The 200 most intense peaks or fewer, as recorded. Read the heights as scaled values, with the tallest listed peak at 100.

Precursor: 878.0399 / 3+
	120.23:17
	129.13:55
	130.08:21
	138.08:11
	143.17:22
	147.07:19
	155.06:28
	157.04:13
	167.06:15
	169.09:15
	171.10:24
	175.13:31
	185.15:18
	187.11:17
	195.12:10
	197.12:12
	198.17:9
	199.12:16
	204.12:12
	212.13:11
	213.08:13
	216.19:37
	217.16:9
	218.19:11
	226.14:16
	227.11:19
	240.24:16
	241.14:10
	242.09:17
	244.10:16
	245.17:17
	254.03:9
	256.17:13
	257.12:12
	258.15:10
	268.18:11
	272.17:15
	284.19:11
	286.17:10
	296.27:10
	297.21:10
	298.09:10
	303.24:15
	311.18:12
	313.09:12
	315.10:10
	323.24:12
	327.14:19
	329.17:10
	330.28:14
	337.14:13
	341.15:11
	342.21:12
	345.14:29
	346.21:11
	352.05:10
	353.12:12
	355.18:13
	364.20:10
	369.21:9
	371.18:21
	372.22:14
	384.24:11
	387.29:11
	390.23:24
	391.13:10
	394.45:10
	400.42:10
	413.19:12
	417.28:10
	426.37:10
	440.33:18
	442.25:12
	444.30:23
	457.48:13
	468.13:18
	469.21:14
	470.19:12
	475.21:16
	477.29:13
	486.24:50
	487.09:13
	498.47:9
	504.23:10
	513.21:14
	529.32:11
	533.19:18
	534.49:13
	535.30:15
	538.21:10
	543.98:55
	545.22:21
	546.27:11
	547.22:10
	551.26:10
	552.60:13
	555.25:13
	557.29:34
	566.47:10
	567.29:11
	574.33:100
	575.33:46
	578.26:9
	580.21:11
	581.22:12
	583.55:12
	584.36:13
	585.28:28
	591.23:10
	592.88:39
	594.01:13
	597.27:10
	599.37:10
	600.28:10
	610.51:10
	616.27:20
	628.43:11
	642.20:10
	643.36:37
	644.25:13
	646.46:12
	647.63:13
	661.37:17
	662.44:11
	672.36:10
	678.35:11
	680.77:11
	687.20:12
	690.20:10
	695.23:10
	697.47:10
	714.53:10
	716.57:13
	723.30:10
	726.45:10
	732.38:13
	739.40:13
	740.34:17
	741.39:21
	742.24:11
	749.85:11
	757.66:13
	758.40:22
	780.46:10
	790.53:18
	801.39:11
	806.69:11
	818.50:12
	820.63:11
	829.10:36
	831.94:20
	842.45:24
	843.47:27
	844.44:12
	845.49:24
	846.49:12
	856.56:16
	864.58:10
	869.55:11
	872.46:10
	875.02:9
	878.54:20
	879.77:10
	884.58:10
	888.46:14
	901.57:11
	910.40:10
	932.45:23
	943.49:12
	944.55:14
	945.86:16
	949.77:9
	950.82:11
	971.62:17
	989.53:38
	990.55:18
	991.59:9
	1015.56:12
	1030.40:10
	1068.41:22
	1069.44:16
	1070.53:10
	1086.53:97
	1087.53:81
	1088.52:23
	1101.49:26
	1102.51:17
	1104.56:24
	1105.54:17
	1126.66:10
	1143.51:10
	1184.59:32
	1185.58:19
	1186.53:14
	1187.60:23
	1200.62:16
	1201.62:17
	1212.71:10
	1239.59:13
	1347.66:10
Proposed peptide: SKEPSSPGTDDVFTPGSSDS[Phospho]PSSQR
Match confidence: more likely than not, 80%
Lower-ranked matches: SKEPSSPGTDDVFTPGSS[Phospho]DSPSSQR (less likely, 10%); SKEPSSPGTDDVFTPGS[Phospho]SDSPSSQR (less likely, 10%)
Protein: Sodium/hydrogen exchanger 1 (Slc9a1, Q61165); Residues: 771-795
Peak assignments (first sequence): 574.33 (y5), 1086.53 (y11-98), 1087.53 (y11-98 isotope), 543.98 (y11-98(2+) or y10(2+)), 575.33 (y5 isotope), 592.88 (y11(2+)), 989.53 (y10-98), 216.19 (b2), 643.36 (y12(2+) or y6-98), 557.29 (y5-17), 1184.59 (y11), 175.13 (y1), 345.14 (b3), 1101.49 (b11), 390.23 (y3), 758.40 (y7-98), 741.39 (y6), 616.27 (b6), 1185.58 (y11 isotope), 990.55 (y10-98 isotope), 1102.51 (b11 isotope), 303.24 (y2), 477.29 (y4), 442.25 (b4), 529.32 (b5), 742.24 (y6 isotope), 1030.40 (y9), 1347.66 (b13)

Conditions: Sample organism: Mus musculus. Analysis was carried out on Orbitrap Fusion Lumos. Fragment m/z values are accurate only to about 0.5.